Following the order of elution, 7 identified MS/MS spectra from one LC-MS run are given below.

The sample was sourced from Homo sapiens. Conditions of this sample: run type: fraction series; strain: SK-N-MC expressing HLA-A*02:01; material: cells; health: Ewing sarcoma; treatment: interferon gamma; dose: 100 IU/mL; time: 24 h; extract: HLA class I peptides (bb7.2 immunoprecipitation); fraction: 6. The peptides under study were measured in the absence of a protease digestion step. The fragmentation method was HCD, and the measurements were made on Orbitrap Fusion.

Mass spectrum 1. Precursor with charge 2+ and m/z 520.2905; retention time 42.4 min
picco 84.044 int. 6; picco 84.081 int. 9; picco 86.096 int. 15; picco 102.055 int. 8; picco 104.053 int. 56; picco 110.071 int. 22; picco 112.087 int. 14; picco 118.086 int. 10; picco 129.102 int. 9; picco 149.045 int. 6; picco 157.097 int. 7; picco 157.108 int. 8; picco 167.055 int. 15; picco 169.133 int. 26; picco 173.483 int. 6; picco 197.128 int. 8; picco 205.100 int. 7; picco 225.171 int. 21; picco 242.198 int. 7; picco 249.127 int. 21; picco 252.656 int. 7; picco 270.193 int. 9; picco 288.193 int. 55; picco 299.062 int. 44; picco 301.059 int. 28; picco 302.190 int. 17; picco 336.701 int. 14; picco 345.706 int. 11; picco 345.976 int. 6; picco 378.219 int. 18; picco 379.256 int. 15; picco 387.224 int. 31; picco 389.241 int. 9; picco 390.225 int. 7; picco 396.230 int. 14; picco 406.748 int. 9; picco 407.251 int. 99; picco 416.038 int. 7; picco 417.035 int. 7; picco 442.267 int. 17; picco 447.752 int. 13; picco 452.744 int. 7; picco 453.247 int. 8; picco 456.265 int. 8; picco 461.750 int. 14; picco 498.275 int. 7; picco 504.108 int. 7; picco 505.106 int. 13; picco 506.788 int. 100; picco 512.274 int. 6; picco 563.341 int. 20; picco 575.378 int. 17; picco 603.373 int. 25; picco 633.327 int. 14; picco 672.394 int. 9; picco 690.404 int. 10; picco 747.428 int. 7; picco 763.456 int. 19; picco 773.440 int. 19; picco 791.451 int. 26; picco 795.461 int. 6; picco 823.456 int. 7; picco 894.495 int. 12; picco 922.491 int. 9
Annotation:
118.086 y1 +V
249.127 y2 +M
633.327 y6
270.193 b2 +RI
407.251 b3 +H
252.656 b4++ +P
603.373 b5 +V
302.190 b5++
690.404 b6 +S
345.706 b6++
791.451 b7 +T
396.230 b7++
922.491 b8 +M
461.750 b8++
389.241 b3-H2O
390.225 b3-NH3
672.394 b6-H2O
336.701 b6-H2O++
773.440 b7-H2O
387.224 b7-H2O++
452.744 b8-H2O++
242.198 a2
379.256 a3
575.378 a5
763.456 a7
894.495 a8
169.133 PV-CO internal
197.128 PV internal
86.096 imm. L/I
104.053 imm. M
110.071 imm. H
112.087 imm. R-NH3
453.247 b8-H2O++ isotope
Sequences that fit: {"RIHPVSTMV": 0.99}
From protein: L-lactate dehydrogenase B chain (LDHB, P07195)

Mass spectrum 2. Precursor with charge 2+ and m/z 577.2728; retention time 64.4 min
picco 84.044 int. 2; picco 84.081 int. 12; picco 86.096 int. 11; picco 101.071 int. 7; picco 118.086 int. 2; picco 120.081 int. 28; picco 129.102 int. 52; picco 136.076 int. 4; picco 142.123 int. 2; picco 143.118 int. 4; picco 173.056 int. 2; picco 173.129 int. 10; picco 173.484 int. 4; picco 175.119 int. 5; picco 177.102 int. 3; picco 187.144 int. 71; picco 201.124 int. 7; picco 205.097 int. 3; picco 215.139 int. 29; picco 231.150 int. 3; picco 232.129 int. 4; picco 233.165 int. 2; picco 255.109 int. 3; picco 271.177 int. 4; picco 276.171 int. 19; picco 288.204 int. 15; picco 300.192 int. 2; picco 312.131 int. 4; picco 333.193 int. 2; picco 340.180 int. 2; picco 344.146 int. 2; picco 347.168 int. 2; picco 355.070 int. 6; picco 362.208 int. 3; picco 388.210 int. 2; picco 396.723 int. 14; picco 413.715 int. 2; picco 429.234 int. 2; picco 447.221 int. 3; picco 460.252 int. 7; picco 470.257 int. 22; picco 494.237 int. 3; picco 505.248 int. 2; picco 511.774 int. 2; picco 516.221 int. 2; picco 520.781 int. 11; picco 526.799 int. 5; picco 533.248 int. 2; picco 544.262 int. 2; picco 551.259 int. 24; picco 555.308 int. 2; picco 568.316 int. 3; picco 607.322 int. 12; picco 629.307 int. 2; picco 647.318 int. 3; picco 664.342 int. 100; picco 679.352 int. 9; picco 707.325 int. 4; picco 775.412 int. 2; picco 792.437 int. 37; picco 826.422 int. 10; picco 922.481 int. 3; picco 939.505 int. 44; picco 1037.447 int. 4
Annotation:
118.086 y1 +V
232.129 y2 +N
447.221 y4 +SQ
201.124 b2 +SL
300.192 b3 +V
429.234 b4 +E
544.262 b5 +D
707.325 b6 +Y
173.129 a2
84.044 imm. E-H2O
86.096 imm. L/I
101.071 imm. Q
136.076 imm. Y
Sequences that fit: {"SLVEDYSQNV": 0.90}
From protein: DNA mismatch repair protein Msh6 (MSH6, P52701)

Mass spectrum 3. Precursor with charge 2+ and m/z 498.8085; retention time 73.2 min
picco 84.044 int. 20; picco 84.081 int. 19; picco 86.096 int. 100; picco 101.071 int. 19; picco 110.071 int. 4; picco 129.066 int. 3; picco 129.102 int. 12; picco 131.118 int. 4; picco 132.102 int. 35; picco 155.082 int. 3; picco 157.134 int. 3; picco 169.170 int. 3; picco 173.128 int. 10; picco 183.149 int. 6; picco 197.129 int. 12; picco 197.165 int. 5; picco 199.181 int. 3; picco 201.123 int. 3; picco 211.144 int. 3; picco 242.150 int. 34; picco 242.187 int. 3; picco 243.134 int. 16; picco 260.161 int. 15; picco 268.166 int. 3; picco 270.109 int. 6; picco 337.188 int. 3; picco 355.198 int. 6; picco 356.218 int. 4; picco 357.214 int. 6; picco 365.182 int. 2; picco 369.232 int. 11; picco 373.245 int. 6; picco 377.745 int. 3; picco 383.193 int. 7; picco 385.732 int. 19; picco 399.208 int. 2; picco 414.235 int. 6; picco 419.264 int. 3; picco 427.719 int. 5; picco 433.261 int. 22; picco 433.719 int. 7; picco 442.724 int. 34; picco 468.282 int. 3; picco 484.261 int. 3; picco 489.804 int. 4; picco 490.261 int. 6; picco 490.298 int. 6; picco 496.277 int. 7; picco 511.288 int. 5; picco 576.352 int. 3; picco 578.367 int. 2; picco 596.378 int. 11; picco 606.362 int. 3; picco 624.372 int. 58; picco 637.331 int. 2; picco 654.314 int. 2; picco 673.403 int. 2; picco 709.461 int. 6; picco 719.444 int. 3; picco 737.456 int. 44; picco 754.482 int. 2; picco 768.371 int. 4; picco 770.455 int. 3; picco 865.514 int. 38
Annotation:
132.102 y1 +I
260.161 y2 +Q
373.245 y3 +L
242.187 b2 +KL
357.214 b3 +D
414.235 b4 +G
511.288 b5 +P
624.372 b6 +I
737.456 b7 +L
369.232 b7++
865.514 b8 +Q
433.261 b8++
242.150 y2-H2O
243.134 y2-NH3
356.218 y3-NH3
606.362 b6-H2O
719.444 b7-H2O
596.378 a6
709.461 a7
489.804 precursor-H2O++
490.298 precursor-NH3++
155.082 GP internal
183.149 PI-CO internal
211.144 PI internal
268.166 GPI internal
270.109 DGP internal
383.193 LDGP internal
84.044 imm. Q-NH3
84.081 imm. K-NH3
86.096 imm. L/I
101.071 imm. Q
Sequences that fit: {"KLDGPILQI": 0.99}
From protein: Zinc finger CCHC domain-containing protein 8 (ZCCHC8, Q6NZY4)

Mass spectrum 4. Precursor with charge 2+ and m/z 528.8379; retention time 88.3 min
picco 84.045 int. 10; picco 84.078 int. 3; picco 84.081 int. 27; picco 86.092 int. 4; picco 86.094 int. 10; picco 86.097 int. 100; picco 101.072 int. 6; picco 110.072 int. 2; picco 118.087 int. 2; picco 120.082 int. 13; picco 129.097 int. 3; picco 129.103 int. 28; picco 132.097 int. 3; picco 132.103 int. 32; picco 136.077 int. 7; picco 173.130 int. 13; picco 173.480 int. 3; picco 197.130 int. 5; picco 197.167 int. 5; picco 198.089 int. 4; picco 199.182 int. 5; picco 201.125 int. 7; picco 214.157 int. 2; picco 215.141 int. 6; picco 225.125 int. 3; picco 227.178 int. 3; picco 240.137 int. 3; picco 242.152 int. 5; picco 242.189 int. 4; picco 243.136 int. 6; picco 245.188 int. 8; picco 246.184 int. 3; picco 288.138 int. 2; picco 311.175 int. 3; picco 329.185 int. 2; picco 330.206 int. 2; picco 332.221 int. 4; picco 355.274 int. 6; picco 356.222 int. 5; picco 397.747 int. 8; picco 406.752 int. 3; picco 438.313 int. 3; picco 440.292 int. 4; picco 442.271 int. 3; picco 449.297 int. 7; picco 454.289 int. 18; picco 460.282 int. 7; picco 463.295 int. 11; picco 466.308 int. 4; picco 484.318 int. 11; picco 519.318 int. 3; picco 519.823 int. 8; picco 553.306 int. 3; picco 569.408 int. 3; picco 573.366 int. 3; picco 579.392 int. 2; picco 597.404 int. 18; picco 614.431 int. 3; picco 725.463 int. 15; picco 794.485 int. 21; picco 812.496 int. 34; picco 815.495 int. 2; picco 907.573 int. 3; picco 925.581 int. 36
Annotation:
132.103 y1 +L
245.188 y2 +L
332.221 y3 +S
460.282 y4 +Q
573.366 y5 +I
815.495 y7 +LE
242.189 b2 +KL
355.274 b3 +L
484.318 b4 +E
597.404 b5 +I
725.463 b6 +Q
812.496 b7 +S
406.752 b7++
925.581 b8 +L
463.295 b8++
227.178 y2-H2O
442.271 y4-H2O
466.308 b4-H2O
579.392 b5-H2O
794.485 b7-H2O
397.747 b7-H2O++
907.573 b8-H2O
454.289 b8-H2O++
569.408 a5
173.130 SL-CO internal
201.125 SL internal
214.157 IQ-CO internal
215.141 LE-CO internal
225.125 LE-H2O internal
242.152 IQ internal
243.136 LE internal
311.175 IQS-H2O internal
329.185 IQS internal
356.222 LLE internal
84.045 imm. E-H2O
84.081 imm. K-NH3
86.097 imm. L/I
101.072 imm. Q
Sequences that fit: {"KLLEIQSLL": 0.99}
From protein: MORF4 family associated protein 1 like 2 (MRFAP1L2, B2RBV5)

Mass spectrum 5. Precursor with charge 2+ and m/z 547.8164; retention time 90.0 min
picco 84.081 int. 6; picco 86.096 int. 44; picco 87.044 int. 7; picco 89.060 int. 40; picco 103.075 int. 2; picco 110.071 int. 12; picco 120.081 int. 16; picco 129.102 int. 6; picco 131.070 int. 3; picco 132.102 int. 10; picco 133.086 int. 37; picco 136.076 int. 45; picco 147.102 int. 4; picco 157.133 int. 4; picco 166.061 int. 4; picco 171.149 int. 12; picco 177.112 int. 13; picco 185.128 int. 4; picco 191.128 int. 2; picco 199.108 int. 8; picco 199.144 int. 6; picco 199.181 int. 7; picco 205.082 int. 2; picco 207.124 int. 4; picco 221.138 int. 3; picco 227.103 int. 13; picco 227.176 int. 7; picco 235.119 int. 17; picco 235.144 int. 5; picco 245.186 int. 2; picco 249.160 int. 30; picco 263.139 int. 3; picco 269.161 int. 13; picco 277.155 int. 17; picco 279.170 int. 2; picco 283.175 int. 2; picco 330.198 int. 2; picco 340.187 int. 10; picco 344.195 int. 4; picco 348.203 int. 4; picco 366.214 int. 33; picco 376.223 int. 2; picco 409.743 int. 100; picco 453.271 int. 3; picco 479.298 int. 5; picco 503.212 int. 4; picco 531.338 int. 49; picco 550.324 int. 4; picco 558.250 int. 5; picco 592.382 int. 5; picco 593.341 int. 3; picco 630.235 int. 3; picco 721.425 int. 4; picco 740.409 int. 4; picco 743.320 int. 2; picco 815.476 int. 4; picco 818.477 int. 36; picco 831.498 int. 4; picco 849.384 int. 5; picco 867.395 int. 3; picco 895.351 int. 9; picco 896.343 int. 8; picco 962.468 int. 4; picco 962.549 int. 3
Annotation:
132.102 y1 +L
269.161 y2 +H
366.214 y3 +P
479.298 y4 +I
592.382 y5 +L
721.425 y6 +E
818.477 y7 +P
409.743 y7++
277.155 b2 +YL
348.203 y3-H2O
249.160 a2
199.108 PE-CO internal
199.181 LI-CO internal
207.124 PH-CO internal
227.103 PE internal
227.176 LI internal
235.119 PH internal
340.187 LPE internal
453.271 LPEL internal
550.324 PELIP internal
86.096 imm. L/I
110.071 imm. H
136.076 imm. Y
Sequences that fit: {"YLPELIPHL": 0.99}

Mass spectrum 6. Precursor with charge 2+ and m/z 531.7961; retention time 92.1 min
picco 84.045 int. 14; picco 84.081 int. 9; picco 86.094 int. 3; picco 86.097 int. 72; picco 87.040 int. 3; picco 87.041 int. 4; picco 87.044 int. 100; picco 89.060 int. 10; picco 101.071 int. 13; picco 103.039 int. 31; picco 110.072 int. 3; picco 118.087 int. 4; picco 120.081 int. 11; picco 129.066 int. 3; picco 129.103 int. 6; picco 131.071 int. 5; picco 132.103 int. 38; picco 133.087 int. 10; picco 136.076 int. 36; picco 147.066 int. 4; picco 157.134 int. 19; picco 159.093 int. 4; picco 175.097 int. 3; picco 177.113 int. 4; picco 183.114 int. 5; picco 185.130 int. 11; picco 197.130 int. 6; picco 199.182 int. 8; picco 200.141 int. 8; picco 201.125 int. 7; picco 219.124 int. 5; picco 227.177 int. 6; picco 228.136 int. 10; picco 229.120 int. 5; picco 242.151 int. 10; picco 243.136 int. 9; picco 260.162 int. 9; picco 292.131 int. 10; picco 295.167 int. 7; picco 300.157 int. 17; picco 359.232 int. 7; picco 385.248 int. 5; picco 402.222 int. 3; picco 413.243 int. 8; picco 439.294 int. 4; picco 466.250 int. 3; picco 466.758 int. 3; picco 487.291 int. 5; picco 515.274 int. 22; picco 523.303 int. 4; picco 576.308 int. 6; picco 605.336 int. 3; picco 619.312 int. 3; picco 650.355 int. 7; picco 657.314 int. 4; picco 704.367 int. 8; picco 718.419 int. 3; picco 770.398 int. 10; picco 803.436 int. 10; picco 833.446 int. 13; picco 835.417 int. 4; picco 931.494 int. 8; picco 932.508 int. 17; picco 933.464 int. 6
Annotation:
132.103 y1 +I
260.162 y2 +Q
359.232 y3 +V
487.291 y4 +Q
650.355 y5 +Y
185.130 b2 +AL
300.157 b3 +D
413.243 b4 +I
576.308 b5 +Y
704.367 b6 +Q
803.436 b7 +V
931.494 b8 +Q
242.151 y2-H2O
243.136 y2-NH3
157.134 a2
385.248 a4
84.045 imm. Q-NH3
86.097 imm. L/I
101.071 imm. Q
136.076 imm. Y
Sequences that fit: {"ALDIYQVQI": 0.99}
From protein: Transformation/transcription domain-associated protein (TRRAP, Q9Y4A5)

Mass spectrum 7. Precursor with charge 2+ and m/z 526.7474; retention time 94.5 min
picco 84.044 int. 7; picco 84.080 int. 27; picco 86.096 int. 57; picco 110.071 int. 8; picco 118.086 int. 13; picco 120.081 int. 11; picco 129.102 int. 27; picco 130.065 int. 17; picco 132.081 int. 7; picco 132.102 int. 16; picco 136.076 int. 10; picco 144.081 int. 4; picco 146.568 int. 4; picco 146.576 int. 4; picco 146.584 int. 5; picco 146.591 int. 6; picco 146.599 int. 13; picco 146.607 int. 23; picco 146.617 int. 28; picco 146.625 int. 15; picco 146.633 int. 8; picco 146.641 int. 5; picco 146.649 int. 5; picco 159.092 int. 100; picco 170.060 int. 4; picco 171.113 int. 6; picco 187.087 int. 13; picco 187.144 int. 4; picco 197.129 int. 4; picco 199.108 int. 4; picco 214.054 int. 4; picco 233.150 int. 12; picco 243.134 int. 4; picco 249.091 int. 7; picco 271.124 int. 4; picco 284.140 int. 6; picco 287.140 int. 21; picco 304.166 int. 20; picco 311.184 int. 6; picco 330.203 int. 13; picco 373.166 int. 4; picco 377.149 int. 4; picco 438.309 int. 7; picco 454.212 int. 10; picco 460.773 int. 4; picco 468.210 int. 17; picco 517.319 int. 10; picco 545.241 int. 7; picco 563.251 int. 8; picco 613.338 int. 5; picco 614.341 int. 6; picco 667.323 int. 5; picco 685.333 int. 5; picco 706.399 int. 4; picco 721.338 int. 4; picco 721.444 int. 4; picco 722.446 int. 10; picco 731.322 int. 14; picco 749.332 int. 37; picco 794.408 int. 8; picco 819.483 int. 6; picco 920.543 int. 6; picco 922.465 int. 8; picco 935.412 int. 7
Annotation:
118.086 y1 +V
304.166 y2 +W
249.091 b2 +TM[+15.9949]
377.149 b4 +AG
563.251 b6 +SV
749.332 b7 +W
935.412 b8 +W
545.241 b6-H2O
685.333 b7-CH4SO
731.322 b7-H2O
721.338 a7
159.092 imm. W
Sequences that fit: {"TM[+15.9949]AGSVWWV": 0.99}
From protein: Frizzled-3 (FZD3, Q9NPG1)
Likely interfering peptide: KLPVPWPTL (2+), giving y1 132.102, y2 233.150, y3 330.203, b4 438.309, y5 613.338, b6 721.444